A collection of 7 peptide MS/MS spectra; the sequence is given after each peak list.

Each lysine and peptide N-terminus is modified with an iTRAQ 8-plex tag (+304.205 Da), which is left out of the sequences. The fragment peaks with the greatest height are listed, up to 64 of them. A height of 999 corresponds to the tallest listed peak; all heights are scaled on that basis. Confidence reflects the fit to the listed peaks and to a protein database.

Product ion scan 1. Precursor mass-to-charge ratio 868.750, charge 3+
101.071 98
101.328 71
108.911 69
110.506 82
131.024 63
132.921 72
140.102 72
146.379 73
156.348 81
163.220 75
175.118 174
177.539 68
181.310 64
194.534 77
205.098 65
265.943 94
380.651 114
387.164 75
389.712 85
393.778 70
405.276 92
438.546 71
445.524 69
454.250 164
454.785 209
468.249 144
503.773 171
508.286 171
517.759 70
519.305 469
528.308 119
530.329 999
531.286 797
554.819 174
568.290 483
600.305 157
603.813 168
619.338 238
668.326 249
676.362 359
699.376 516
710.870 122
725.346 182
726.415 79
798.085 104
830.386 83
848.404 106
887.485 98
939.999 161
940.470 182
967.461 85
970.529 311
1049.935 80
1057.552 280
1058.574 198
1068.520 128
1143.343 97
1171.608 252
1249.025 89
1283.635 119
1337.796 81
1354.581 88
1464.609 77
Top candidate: RS(+79.97)PPLAEAENSTGIVS(+79.97)PSTAR, 0.99
Modified residues: phosphorylation on S2 and phosphorylation on S16
Explained intensity: 64%
Protein match: Uncharacterized protein (PHATRDRAFT_42689, B7FP70)
Position in protein: 426-446
Annotation:
101.071 98 unassigned
101.328 71 unassigned
108.911 69 unassigned
110.506 82 unassigned
131.024 63 unassigned
132.921 72 unassigned
140.102 72 unassigned
146.379 73 unassigned
156.348 81 unassigned
163.220 75 unassigned
175.118 174 y1
177.539 68 unassigned
181.310 64 unassigned
194.534 77 unassigned
205.098 65 unassigned
265.943 94 unassigned
380.651 114 unassigned
387.164 75 unassigned
389.712 85 unassigned
393.778 70 unassigned
405.276 92 unassigned
438.546 71 unassigned
445.524 69 unassigned
454.250 164 unassigned
454.785 209 b6-H3PO4++
468.249 144 b5++
503.773 171 b6++
508.286 171 unassigned
517.759 70 unassigned
519.305 469 b7-H3PO4++
528.308 119 unassigned
530.329 999 b2-H3PO4
531.286 797 y5
554.819 174 b8-H3PO4++
568.290 483 b7++
600.305 157 y6-H3PO4
603.813 168 b8++
619.338 238 b9-H3PO4++
668.326 249 b9++
676.362 359 b10-H3PO4++
699.376 516 y7-H3PO4
710.870 122 unassigned
725.346 182 b10++
726.415 79 unassigned
798.085 104 unassigned
830.386 83 unassigned
848.404 106 unassigned
887.485 98 unassigned
939.999 161 y19-H3PO4++
940.470 182 unassigned
967.461 85 y9
970.529 311 y10-H3PO4
1049.935 80 unassigned
1057.552 280 y11-H3PO4
1058.574 198 unassigned
1068.520 128 y10
1143.343 97 unassigned
1171.608 252 y12-H3PO4
1249.025 89 unassigned
1283.635 119 unassigned
1337.796 81 unassigned
1354.581 88 unassigned
1464.609 77 unassigned

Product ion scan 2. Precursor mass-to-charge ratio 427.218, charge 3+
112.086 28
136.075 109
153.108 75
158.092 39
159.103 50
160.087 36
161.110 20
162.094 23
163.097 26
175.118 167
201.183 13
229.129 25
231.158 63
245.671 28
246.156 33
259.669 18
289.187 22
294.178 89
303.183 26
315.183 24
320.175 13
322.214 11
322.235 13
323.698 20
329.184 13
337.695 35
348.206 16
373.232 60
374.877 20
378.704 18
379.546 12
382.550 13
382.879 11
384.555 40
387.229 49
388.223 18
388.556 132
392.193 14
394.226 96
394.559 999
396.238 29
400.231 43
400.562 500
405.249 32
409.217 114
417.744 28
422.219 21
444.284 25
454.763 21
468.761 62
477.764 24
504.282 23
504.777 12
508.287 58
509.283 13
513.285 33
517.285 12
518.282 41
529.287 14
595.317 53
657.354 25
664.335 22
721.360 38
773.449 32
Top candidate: RGS(+79.97)SVYAR, 0.95
Modified residues: phosphorylation on S3
Explained intensity: 55%
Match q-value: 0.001
Protein match: C2 domain-containing protein (PHATRDRAFT_47903, B7G5B2)
Position in protein: 9-16
Annotation:
112.086 28 R-NH3 immonium
136.075 109 Y immonium
153.108 75 unassigned
158.092 39 y1-NH3
159.103 50 unassigned
160.087 36 unassigned
161.110 20 unassigned
162.094 23 unassigned
163.097 26 unassigned
175.118 167 y1
201.183 13 unassigned
229.129 25 y2-NH3
231.158 63 b1++
245.671 28 unassigned
246.156 33 y2
259.669 18 b2++
289.187 22 unassigned
294.178 89 b3-H3PO4++
303.183 26 unassigned
315.183 24 unassigned
320.175 13 unassigned
322.214 11 unassigned
322.235 13 unassigned
323.698 20 unassigned
329.184 13 unassigned
337.695 35 b4-H3PO4++
348.206 16 unassigned
373.232 60 unassigned
374.877 20 unassigned
378.704 18 unassigned
379.546 12 unassigned
382.550 13 unassigned
382.879 11 unassigned
384.555 40 unassigned
387.229 49 b5-H3PO4++
388.223 18 unassigned
388.556 132 unassigned
392.193 14 y3-NH3
394.226 96 unassigned
394.559 999 prec-H3PO4+++
396.238 29 unassigned
400.231 43 unassigned
400.562 500 unassigned
405.249 32 unassigned
409.217 114 y3
417.744 28 unassigned
422.219 21 unassigned
444.284 25 unassigned
454.763 21 unassigned
468.761 62 b6-H3PO4++
477.764 24 unassigned
504.282 23 b7-H3PO4++
504.777 12 unassigned
508.287 58 y4
509.283 13 unassigned
513.285 33 unassigned
517.285 12 unassigned
518.282 41 unassigned
529.287 14 unassigned
595.317 53 y5
657.354 25 unassigned
664.335 22 y6-H3PO4
721.360 38 y7-H3PO4
773.449 32 b5-H3PO4

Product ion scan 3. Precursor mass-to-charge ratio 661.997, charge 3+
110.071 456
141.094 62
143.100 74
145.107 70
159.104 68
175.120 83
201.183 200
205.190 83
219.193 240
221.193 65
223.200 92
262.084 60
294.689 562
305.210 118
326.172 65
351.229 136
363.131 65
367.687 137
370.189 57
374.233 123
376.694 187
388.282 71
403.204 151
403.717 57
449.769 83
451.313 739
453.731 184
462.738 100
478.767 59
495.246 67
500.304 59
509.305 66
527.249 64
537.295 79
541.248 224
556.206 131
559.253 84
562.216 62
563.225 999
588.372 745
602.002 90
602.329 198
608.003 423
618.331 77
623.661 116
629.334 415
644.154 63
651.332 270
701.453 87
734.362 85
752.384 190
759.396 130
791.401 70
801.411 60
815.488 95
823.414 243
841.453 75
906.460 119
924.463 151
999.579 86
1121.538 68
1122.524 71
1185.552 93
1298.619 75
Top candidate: S(+79.97)YNTATM(+15.99)NLHK, 0.99
Modified residues: phosphorylation on S1 and oxidation on M7
Explained intensity: 46%
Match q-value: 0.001
Protein match: Amino acid transporter transmembrane domain-containing protein (PHATRDRAFT_39978, B7GA51)
Position in protein: 188-198
Annotation:
110.071 456 H immonium
141.094 62 unassigned
143.100 74 unassigned
145.107 70 unassigned
159.104 68 unassigned
175.120 83 unassigned
201.183 200 unassigned
205.190 83 unassigned
219.193 240 unassigned
221.193 65 unassigned
223.200 92 unassigned
262.084 60 int. M(+15.99)N
294.689 562 y2++
305.210 118 cleaved tag
326.172 65 unassigned
351.229 136 y3++
363.131 65 int. TM(+15.99)N
367.687 137 unassigned
370.189 57 unassigned
374.233 123 unassigned
376.694 187 unassigned
388.282 71 unassigned
403.204 151 unassigned
403.717 57 unassigned
449.769 83 unassigned
451.313 739 y1
453.731 184 unassigned
462.738 100 unassigned
478.767 59 unassigned
495.246 67 unassigned
500.304 59 unassigned
509.305 66 unassigned
527.249 64 unassigned
537.295 79 b2-H3PO4
541.248 224 unassigned
556.206 131 unassigned
559.253 84 unassigned
562.216 62 unassigned
563.225 999 unassigned
588.372 745 y2
602.002 90 unassigned
602.329 198 unassigned
608.003 423 unassigned
618.331 77 y8++
623.661 116 unassigned
629.334 415 prec-H3PO4+++
644.154 63 unassigned
651.332 270 b3-H3PO4
701.453 87 y3
734.362 85 unassigned
752.384 190 b4-H3PO4
759.396 130 unassigned
791.401 70 unassigned
801.411 60 unassigned
815.488 95 y4
823.414 243 b5-H3PO4
841.453 75 unassigned
906.460 119 unassigned
924.463 151 b6-H3PO4
999.579 86 y6-CH4SO
1121.538 68 unassigned
1122.524 71 unassigned
1185.552 93 b8-H3PO4
1298.619 75 b9-H3PO4

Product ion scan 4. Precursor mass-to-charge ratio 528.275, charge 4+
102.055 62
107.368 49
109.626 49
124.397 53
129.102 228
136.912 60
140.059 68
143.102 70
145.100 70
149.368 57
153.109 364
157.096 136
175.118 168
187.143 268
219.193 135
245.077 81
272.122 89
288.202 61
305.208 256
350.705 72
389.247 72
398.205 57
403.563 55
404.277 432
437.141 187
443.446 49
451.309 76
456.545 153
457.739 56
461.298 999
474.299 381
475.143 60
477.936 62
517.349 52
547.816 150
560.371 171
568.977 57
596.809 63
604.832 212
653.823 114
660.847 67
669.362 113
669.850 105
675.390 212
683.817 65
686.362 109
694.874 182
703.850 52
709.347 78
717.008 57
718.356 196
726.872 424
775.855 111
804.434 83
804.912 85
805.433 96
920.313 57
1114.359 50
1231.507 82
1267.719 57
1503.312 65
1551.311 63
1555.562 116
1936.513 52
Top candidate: VGVDENM(+15.99)GKS(+79.97)TLR, 0.95
Modified residues: oxidation on M7 and phosphorylation on S10
Explained intensity: 60%
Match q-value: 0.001
Protein match: Ribosome biogenesis protein BMS1 (BMS1, B7FPQ2)
Position in protein: 407-419
Annotation:
102.055 62 E immonium
107.368 49 unassigned
109.626 49 unassigned
124.397 53 unassigned
129.102 228 int. GV-CO
136.912 60 unassigned
140.059 68 unassigned
143.102 70 unassigned
145.100 70 unassigned
149.368 57 unassigned
153.109 364 unassigned
157.096 136 int. GV
175.118 168 y1
187.143 268 unassigned
219.193 135 unassigned
245.077 81 int. DE
272.122 89 int. GVD
288.202 61 y2
305.208 256 cleaved tag
350.705 72 unassigned
389.247 72 y3
398.205 57 y7+++
403.563 55 unassigned
404.277 432 b1
437.141 187 unassigned
443.446 49 unassigned
451.309 76 unassigned
456.545 153 unassigned
457.739 56 unassigned
461.298 999 b2
474.299 381 y6-H3PO4++
475.143 60 unassigned
477.936 62 unassigned
517.349 52 unassigned
547.816 150 y7-H3PO4++
560.371 171 b3
568.977 57 unassigned
596.809 63 y7++
604.832 212 y8-H3PO4++
653.823 114 y8++
660.847 67 unassigned
669.362 113 y9-H3PO4++
669.850 105 unassigned
675.390 212 b4
683.817 65 unassigned
686.362 109 unassigned
694.874 182 unassigned
703.850 52 unassigned
709.347 78 y9-H2O++
717.008 57 unassigned
718.356 196 y9++
726.872 424 y10-H3PO4++
775.855 111 y10++
804.434 83 b5
804.912 85 y12-H3PO4++
805.433 96 unassigned
920.313 57 unassigned
1114.359 50 unassigned
1231.507 82 unassigned
1267.719 57 unassigned
1503.312 65 unassigned
1551.311 63 unassigned
1555.562 116 unassigned
1936.513 52 unassigned

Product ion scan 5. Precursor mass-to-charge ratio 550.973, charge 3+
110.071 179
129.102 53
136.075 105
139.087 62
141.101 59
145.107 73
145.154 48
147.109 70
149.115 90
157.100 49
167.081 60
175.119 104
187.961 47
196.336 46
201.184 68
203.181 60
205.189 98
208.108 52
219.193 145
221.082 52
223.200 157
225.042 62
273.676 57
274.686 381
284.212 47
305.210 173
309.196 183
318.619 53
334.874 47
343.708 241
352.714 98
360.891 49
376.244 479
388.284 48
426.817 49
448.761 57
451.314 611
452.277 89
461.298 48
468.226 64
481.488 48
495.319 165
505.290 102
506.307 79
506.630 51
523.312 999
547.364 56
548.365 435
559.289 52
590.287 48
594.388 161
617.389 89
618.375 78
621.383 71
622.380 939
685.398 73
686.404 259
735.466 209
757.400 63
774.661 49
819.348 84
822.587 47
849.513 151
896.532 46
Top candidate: AFVLNSS(+79.97)PK, 0.98
Modified residues: phosphorylation on S7
Explained intensity: 56%
Protein match: Uncharacterized protein (PHATRDRAFT_44469, B7FU82)
Position in protein: 320-328
Annotation:
110.071 179 unassigned
129.102 53 unassigned
136.075 105 unassigned
139.087 62 unassigned
141.101 59 unassigned
145.107 73 unassigned
145.154 48 unassigned
147.109 70 unassigned
149.115 90 unassigned
157.100 49 unassigned
167.081 60 unassigned
175.119 104 unassigned
187.961 47 unassigned
196.336 46 unassigned
201.184 68 unassigned
203.181 60 unassigned
205.189 98 unassigned
208.108 52 unassigned
219.193 145 unassigned
221.082 52 unassigned
223.200 157 unassigned
225.042 62 unassigned
273.676 57 unassigned
274.686 381 y2++
284.212 47 unassigned
305.210 173 cleaved tag
309.196 183 y3-H3PO4++
318.619 53 unassigned
334.874 47 unassigned
343.708 241 unassigned
352.714 98 y4-H3PO4++
360.891 49 unassigned
376.244 479 b1
388.284 48 unassigned
426.817 49 unassigned
448.761 57 unassigned
451.314 611 y1
452.277 89 unassigned
461.298 48 unassigned
468.226 64 unassigned
481.488 48 unassigned
495.319 165 a2
505.290 102 unassigned
506.307 79 unassigned
506.630 51 unassigned
523.312 999 b2
547.364 56 unassigned
548.365 435 y2
559.289 52 unassigned
590.287 48 unassigned
594.388 161 a3
617.389 89 y3-H3PO4
618.375 78 unassigned
621.383 71 unassigned
622.380 939 b3
685.398 73 unassigned
686.404 259 unassigned
735.466 209 b4
757.400 63 unassigned
774.661 49 unassigned
819.348 84 unassigned
822.587 47 unassigned
849.513 151 unassigned
896.532 46 unassigned

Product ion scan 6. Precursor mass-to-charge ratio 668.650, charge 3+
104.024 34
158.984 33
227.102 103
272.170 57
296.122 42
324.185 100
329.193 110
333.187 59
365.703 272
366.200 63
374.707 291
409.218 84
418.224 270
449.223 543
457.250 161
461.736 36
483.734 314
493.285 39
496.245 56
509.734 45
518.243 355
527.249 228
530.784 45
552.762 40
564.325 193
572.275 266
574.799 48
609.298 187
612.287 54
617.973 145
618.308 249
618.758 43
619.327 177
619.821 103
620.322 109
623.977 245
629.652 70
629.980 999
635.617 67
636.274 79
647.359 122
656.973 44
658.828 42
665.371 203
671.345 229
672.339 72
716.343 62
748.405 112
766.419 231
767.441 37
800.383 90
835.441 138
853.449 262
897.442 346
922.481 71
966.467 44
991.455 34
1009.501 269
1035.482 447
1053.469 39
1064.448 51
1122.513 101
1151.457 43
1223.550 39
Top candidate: STATTSSS(+79.97)PEVDQGPR, 0.90
Modified residues: phosphorylation on S8
Explained intensity: 44%
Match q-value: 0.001
Protein match: Uncharacterized protein (PHATRDRAFT_50430, B7GE36)
Position in protein: 223-238
Annotation:
104.024 34 unassigned
158.984 33 unassigned
227.102 103 int. PE
272.170 57 y2
296.122 42 unassigned
324.185 100 unassigned
329.193 110 y3
333.187 59 unassigned
365.703 272 unassigned
366.200 63 unassigned
374.707 291 unassigned
409.218 84 unassigned
418.224 270 unassigned
449.223 543 y8++
457.250 161 y4
461.736 36 unassigned
483.734 314 y9-H3PO4++
493.285 39 b2
496.245 56 unassigned
509.734 45 unassigned
518.243 355 unassigned
527.249 228 y10-H3PO4++
530.784 45 unassigned
552.762 40 unassigned
564.325 193 b3
572.275 266 y5
574.799 48 unassigned
609.298 187 unassigned
612.287 54 unassigned
617.973 145 unassigned
618.308 249 unassigned
618.758 43 unassigned
619.327 177 unassigned
619.821 103 unassigned
620.322 109 unassigned
623.977 245 unassigned
629.652 70 unassigned
629.980 999 unassigned
635.617 67 unassigned
636.274 79 unassigned
647.359 122 b4-H2O
656.973 44 unassigned
658.828 42 unassigned
665.371 203 b4
671.345 229 y6
672.339 72 unassigned
716.343 62 unassigned
748.405 112 b5-H2O
766.419 231 b5
767.441 37 unassigned
800.383 90 y7
835.441 138 b6-H2O
853.449 262 b6
897.442 346 y8
922.481 71 b7-H2O
966.467 44 y9-H3PO4
991.455 34 unassigned
1009.501 269 b8-H3PO4
1035.482 447 unassigned
1053.469 39 unassigned
1064.448 51 y9
1122.513 101 unassigned
1151.457 43 y10
1223.550 39 unassigned

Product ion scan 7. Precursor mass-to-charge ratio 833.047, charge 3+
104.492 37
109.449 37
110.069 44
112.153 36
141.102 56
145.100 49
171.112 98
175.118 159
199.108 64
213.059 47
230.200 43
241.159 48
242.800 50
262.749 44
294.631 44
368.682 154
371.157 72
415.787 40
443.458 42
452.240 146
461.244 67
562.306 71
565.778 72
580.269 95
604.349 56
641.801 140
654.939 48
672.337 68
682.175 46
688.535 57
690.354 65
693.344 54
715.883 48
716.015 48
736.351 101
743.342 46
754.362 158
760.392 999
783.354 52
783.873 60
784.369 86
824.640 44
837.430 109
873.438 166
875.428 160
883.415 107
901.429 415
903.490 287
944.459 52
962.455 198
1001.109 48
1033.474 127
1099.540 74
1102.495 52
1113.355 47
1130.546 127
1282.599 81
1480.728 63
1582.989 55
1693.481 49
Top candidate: M(+15.99)TNSFPTTS(+79.97)PASDPTTTANR, 0.85 or M(+15.99)TNSFPTT(+79.97)SPASDPTTTANR, 0.10
The site of the modification is ambiguous.
Modified residues: oxidation on M1 and phosphorylation on S9
Explained intensity: 56%
Protein match: Auxin efflux carrier (PTTT1_LOCUS11874, A0A8J9S2U7)
Position in protein: 359-378
Annotation (first sequence):
104.492 37 unassigned
109.449 37 unassigned
110.069 44 unassigned
112.153 36 unassigned
141.102 56 unassigned
145.100 49 unassigned
171.112 98 int. PT-CO
175.118 159 y1
199.108 64 int. PT
213.059 47 unassigned
230.200 43 unassigned
241.159 48 unassigned
242.800 50 unassigned
262.749 44 unassigned
294.631 44 unassigned
368.682 154 unassigned
371.157 72 int. PASD
415.787 40 unassigned
443.458 42 unassigned
452.240 146 b1
461.244 67 y4
562.306 71 unassigned
565.778 72 y11++
580.269 95 unassigned
604.349 56 unassigned
641.801 140 unassigned
654.939 48 unassigned
672.337 68 unassigned
682.175 46 unassigned
688.535 57 unassigned
690.354 65 unassigned
693.344 54 unassigned
715.883 48 unassigned
716.015 48 unassigned
736.351 101 b4-H2O
743.342 46 unassigned
754.362 158 b4
760.392 999 y7
783.354 52 unassigned
783.873 60 unassigned
784.369 86 unassigned
824.640 44 unassigned
837.430 109 unassigned
873.438 166 a5
875.428 160 y8
883.415 107 b5-H2O
901.429 415 b5
903.490 287 unassigned
944.459 52 y9-H2O
962.455 198 y9
1001.109 48 unassigned
1033.474 127 y10
1099.540 74 b7
1102.495 52 unassigned
1113.355 47 unassigned
1130.546 127 y11
1282.599 81 unassigned
1480.728 63 unassigned
1582.989 55 unassigned
1693.481 49 unassigned

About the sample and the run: Biological source: Phaeodactylum tricornutum. The peptides come from proteins digested with trypsin. The instrument in this experiment was LTQ Orbitrap Velos.